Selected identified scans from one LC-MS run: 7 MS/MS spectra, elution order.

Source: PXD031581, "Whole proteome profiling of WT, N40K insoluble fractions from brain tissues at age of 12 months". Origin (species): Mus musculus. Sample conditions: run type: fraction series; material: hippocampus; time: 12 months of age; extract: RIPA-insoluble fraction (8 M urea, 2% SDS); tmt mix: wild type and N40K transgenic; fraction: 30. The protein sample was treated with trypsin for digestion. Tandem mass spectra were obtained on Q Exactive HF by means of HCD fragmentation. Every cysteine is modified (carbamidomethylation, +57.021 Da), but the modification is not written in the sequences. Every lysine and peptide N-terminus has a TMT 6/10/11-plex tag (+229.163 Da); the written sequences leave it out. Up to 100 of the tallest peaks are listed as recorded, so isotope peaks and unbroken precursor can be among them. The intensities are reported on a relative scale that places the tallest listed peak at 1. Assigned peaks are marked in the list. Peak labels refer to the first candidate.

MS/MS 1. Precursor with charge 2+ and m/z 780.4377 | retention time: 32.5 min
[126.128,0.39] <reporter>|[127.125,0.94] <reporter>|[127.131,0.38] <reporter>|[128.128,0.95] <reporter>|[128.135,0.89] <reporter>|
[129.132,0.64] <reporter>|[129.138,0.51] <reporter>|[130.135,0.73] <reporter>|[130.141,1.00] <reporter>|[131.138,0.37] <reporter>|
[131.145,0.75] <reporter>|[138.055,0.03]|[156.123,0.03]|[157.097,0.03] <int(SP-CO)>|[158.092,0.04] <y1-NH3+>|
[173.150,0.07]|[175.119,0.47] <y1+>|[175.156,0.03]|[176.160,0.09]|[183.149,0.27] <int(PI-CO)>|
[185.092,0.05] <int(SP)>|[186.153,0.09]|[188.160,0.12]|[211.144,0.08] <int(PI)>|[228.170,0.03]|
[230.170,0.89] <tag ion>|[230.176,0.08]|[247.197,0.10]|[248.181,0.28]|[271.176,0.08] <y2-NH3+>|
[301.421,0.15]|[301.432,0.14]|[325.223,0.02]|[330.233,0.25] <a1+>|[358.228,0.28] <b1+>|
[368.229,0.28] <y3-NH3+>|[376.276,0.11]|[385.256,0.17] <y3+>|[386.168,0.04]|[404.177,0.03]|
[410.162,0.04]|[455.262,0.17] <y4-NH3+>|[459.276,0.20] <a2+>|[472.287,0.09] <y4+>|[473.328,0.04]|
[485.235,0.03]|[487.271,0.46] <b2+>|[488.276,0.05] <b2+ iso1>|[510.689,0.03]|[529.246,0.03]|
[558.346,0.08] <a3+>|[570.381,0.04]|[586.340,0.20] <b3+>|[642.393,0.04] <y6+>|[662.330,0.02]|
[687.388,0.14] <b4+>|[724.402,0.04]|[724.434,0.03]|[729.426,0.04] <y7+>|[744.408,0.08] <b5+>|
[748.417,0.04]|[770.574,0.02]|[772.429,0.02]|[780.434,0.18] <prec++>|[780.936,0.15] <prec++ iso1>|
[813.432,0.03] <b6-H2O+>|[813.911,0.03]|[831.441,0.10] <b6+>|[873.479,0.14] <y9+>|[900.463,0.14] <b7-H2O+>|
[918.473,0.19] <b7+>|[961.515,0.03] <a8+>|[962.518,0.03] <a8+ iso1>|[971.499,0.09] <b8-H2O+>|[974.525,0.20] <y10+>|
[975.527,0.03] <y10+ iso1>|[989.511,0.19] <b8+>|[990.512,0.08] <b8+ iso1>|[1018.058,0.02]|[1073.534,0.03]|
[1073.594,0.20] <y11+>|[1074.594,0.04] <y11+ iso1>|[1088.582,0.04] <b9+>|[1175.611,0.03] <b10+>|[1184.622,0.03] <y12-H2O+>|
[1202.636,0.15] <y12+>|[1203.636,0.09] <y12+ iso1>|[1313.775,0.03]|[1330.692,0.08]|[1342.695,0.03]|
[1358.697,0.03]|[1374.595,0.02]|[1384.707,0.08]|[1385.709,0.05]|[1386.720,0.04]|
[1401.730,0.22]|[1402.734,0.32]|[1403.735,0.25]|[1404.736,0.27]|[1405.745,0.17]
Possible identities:
#1 QEVTGSSAVSPIR, confident, 99%
Organism: Mus musculus | Order not shown by the fragments: P11-I12

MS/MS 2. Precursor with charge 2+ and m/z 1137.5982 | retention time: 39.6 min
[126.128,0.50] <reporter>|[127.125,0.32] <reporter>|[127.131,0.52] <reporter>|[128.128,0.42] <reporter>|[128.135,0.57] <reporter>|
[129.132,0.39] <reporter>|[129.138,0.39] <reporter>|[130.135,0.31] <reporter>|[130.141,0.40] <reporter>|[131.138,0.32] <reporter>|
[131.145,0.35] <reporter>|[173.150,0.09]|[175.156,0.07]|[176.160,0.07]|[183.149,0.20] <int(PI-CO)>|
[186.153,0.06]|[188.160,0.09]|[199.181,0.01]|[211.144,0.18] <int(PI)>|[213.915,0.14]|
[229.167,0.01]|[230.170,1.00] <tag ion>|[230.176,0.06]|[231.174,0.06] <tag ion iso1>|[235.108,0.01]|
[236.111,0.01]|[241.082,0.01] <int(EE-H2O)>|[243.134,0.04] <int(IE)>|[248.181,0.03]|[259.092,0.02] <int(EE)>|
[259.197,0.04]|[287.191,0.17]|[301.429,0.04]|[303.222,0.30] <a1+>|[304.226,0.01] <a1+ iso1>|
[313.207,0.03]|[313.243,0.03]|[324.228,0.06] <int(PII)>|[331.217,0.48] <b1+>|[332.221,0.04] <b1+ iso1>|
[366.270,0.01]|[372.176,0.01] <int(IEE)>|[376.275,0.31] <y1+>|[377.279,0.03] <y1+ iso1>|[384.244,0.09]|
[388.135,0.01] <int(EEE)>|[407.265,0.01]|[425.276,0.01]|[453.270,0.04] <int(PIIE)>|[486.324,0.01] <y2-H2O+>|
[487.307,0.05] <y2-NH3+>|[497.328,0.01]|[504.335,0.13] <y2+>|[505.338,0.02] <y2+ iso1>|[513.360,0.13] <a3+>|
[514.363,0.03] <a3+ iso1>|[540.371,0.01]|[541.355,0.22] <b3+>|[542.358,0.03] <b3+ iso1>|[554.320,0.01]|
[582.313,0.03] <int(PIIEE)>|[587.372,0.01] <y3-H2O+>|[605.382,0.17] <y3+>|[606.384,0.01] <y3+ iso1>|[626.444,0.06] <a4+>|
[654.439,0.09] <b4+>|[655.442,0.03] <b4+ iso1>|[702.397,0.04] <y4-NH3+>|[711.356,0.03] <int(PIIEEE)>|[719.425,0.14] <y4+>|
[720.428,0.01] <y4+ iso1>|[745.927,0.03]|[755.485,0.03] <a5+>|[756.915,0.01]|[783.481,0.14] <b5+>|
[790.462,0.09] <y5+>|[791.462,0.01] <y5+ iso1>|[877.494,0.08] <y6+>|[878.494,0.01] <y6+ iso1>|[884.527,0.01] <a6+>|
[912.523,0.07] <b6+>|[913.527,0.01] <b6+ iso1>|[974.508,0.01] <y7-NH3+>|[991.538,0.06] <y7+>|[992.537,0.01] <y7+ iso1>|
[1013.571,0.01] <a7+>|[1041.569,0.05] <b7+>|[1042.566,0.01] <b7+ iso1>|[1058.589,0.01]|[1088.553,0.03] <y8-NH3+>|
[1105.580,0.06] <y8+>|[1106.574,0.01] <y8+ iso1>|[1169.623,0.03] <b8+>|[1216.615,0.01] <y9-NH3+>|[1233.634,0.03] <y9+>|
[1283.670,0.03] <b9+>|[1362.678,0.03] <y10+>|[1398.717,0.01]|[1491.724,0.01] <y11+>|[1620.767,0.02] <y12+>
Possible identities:
#1 TPIIEEEQNNSANTQK, fairly confident, 90%
Organism: Mus musculus | Order not shown by the fragments: P2-I3

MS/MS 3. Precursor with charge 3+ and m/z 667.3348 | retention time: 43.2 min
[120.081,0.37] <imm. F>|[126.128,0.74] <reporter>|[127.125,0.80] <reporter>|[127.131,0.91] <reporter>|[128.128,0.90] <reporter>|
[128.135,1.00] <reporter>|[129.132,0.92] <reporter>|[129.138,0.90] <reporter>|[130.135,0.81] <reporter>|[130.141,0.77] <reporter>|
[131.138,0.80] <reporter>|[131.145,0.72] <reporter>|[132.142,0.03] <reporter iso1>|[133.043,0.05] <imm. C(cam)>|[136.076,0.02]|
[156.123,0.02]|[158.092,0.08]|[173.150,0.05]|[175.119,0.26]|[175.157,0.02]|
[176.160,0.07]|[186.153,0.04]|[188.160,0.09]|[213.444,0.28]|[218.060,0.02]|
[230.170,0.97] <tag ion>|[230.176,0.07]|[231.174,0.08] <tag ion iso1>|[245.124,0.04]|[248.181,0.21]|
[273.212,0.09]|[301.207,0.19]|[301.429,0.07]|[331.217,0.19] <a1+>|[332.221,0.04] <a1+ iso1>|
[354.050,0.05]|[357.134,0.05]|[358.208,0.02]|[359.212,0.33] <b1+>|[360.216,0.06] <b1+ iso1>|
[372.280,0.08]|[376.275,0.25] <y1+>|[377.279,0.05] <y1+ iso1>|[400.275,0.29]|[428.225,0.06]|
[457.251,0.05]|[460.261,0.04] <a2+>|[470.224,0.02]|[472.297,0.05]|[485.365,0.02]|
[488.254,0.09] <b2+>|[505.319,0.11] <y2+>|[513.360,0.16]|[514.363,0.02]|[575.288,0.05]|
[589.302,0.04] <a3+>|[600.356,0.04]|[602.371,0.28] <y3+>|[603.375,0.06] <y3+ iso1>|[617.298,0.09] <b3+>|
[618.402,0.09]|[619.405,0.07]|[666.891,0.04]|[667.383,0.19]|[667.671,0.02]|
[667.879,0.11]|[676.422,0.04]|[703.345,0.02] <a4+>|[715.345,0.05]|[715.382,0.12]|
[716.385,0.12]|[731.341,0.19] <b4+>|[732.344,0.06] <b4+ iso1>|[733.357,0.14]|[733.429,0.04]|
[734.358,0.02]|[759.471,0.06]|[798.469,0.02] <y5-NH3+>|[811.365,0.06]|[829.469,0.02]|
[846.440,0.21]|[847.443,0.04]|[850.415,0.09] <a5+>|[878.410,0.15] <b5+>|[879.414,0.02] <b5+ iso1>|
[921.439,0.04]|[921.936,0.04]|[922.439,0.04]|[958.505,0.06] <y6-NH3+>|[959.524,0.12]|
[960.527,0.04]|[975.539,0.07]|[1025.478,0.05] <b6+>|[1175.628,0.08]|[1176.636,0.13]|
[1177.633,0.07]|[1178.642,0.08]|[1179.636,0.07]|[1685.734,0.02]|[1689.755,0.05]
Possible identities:
#1 EEENFFCGRPEK, confident, 99%
Order not shown by the fragments: C7-R9
Likely co-fragmented peptide: ESEGTLLLSR (2+, m/z 667.38): y1+ 175.12, b3+ 575.29, b5+ 733.36, y7+ 759.47, b6+ 846.44, b7+ 959.52

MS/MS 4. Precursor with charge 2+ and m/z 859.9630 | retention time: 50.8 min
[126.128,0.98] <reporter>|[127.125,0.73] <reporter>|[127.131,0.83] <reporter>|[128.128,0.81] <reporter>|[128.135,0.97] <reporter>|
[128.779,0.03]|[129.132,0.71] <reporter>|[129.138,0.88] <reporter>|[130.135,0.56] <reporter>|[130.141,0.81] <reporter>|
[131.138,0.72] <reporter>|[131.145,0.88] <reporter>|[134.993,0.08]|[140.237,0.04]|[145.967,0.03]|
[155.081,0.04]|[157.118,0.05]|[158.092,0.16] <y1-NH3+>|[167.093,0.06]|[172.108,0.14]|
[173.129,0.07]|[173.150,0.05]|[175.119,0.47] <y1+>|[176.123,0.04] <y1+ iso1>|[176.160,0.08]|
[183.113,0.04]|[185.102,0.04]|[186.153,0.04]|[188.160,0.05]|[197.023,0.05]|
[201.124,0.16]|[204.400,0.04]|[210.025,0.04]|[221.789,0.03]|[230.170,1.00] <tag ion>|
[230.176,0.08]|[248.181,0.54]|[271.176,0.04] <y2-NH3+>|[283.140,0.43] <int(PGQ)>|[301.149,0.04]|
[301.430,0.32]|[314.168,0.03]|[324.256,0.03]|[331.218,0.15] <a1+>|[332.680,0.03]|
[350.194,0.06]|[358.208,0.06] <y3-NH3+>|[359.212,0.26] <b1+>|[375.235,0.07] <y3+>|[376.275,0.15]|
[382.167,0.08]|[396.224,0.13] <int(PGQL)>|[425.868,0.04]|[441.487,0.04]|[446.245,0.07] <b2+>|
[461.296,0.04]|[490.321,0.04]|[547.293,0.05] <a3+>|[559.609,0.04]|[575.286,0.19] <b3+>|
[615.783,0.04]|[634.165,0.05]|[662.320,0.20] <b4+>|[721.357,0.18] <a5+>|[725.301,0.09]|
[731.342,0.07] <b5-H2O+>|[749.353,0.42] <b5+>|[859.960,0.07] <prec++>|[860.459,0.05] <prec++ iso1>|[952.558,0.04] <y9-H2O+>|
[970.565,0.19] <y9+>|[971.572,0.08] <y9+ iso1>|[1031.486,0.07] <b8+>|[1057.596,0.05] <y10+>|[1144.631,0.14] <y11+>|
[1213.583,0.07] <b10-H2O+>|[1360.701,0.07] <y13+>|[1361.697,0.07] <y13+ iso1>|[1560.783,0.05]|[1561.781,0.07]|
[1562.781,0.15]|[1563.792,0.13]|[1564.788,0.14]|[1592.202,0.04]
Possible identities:
#1 ESESSPGQLSISLR, confident, 99%
Organism: Mus musculus | Order not shown by the fragments: P6-Q8, L9-I11, S12-L13

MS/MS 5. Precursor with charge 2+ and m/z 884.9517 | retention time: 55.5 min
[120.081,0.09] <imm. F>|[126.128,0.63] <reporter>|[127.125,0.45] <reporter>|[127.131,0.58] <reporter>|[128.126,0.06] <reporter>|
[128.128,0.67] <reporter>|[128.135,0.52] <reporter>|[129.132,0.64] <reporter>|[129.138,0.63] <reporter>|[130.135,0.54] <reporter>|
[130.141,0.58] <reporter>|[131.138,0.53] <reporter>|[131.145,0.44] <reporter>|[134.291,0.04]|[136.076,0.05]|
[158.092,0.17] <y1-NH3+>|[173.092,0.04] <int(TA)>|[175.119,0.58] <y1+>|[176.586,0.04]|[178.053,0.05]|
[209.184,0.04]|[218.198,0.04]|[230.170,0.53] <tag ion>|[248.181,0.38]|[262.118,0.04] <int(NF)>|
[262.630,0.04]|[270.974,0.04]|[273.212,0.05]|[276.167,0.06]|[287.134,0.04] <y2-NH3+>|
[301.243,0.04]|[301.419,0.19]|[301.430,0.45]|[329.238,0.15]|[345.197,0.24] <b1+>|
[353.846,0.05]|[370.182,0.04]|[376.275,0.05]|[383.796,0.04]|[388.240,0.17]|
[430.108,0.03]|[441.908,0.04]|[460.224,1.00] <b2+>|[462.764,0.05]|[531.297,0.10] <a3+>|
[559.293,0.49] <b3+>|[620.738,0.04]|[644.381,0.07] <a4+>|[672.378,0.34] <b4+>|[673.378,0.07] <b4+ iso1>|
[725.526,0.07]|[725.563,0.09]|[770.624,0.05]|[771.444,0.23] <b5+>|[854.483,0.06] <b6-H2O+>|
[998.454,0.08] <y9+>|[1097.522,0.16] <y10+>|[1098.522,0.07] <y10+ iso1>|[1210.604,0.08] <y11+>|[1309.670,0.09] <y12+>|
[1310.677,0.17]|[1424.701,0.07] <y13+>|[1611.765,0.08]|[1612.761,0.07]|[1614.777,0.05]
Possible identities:
#1 DDVIVTASNFSSER, fairly confident, 90%
Organism: Mus musculus | Order not shown by the fragments: T6-E13

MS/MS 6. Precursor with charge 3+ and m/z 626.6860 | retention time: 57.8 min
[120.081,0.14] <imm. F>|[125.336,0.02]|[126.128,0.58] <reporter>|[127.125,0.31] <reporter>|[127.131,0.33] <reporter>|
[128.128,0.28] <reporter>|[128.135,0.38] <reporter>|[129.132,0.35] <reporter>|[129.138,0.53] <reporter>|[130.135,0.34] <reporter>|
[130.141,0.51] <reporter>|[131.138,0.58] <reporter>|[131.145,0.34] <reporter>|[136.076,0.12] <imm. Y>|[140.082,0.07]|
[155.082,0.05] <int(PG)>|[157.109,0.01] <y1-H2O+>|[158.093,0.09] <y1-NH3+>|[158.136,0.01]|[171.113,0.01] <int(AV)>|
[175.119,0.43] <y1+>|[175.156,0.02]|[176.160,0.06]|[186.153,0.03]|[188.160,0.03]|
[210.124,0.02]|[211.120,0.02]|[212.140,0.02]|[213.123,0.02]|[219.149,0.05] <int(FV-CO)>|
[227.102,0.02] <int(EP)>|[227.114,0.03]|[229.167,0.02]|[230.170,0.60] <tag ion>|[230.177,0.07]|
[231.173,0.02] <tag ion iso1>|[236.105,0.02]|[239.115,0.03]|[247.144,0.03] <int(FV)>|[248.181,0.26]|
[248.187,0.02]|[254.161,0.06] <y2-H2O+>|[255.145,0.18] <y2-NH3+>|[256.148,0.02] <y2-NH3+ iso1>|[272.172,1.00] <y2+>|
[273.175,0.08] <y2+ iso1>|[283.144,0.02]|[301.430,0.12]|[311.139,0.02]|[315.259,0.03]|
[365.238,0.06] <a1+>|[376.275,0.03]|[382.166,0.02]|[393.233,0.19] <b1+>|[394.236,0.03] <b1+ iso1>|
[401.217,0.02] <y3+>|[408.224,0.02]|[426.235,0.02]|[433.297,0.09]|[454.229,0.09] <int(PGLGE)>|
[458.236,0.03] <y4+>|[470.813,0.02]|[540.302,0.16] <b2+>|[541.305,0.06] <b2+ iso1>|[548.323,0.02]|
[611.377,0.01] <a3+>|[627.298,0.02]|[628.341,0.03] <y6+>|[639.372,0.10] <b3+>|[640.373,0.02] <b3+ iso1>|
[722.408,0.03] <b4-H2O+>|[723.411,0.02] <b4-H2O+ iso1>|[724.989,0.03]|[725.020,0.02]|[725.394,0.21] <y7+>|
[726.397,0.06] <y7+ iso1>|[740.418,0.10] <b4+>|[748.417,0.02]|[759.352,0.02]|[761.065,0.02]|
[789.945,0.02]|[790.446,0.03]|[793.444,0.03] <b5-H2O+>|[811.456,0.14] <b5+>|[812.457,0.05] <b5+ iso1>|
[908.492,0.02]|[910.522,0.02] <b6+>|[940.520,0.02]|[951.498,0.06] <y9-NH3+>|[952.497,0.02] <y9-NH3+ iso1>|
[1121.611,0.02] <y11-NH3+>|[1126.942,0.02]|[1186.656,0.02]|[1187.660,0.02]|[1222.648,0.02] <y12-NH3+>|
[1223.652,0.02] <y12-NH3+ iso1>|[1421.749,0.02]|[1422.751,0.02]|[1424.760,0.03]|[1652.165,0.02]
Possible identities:
#1 YFVTAVSRPGLGEPR, confident, 99%
Order not shown by the fragments: S7-R8, G10-L11

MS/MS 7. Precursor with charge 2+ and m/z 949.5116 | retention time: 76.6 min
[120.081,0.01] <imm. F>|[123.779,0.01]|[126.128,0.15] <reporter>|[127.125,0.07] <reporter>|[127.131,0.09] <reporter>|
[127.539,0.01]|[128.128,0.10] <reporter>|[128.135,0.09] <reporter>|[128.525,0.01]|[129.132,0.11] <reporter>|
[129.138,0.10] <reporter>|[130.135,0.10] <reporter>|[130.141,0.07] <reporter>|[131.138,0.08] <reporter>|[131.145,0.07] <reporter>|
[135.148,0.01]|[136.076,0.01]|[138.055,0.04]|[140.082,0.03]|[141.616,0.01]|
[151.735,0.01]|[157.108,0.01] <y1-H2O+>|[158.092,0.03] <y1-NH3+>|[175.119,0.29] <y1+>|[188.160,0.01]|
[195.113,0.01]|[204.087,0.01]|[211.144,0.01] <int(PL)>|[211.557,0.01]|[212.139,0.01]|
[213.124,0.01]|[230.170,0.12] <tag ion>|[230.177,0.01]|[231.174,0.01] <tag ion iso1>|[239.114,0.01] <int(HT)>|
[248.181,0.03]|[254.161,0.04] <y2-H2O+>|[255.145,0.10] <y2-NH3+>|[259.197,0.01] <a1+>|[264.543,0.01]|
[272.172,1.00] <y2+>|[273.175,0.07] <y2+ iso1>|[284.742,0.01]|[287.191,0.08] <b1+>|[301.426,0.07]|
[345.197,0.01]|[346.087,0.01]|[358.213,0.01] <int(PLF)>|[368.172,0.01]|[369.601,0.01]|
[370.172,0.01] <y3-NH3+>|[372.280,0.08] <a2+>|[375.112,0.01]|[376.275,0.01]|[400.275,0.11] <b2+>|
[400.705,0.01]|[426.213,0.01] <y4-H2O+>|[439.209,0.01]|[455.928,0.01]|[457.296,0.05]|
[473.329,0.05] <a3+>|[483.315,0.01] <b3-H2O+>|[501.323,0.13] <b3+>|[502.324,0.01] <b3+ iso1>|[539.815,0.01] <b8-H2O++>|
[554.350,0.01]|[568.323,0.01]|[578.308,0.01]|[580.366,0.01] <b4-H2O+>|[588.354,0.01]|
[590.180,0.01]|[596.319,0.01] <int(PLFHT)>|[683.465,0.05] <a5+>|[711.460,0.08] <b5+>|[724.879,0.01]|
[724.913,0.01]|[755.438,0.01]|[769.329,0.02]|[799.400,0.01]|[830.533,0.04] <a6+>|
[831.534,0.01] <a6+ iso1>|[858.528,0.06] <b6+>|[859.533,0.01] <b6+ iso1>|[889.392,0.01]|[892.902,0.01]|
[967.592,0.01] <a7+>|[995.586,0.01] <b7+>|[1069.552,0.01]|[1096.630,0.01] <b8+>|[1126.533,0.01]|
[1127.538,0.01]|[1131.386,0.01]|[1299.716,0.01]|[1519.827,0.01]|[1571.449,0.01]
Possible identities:
#1 GLTPLFHTAMVGGDPR, confident, 99%
Organism: Mus musculus | Order not shown by the fragments: P4-L5, A9-D14